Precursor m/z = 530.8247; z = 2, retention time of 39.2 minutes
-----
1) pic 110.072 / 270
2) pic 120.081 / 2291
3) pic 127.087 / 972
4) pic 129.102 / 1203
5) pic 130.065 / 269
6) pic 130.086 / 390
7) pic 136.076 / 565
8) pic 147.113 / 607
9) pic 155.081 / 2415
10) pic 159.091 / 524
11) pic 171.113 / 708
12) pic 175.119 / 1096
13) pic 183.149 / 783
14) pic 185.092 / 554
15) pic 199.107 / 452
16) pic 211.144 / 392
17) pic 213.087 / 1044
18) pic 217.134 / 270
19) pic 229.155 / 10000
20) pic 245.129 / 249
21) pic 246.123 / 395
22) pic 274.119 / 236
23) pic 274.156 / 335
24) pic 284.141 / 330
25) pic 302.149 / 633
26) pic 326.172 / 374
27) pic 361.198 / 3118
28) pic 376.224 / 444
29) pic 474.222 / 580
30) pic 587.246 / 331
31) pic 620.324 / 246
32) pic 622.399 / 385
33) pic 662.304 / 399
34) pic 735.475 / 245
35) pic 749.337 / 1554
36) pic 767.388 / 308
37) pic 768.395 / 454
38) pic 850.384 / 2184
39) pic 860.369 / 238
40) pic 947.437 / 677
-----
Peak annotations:
y1 +K: 147.113
y5: 622.399
y6 +I: 735.475
b2 +(+26)-AD: 213.087
b3 +L: 326.172
y1-H2O: 129.102
y1-NH3: 130.086
a2: 185.092
imm. Y: 136.076
Best hit: (+26)-ADLIAYLKK
Match probability: 0.35

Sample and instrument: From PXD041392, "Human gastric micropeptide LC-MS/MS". Taxon: Homo sapiens. Experimental condition: extract: 3-10 kDa ultrafiltration fraction. The proteins were cleaved with trypsin. Recorded with HCD fragmentation (instrument: Orbitrap Fusion Lumos).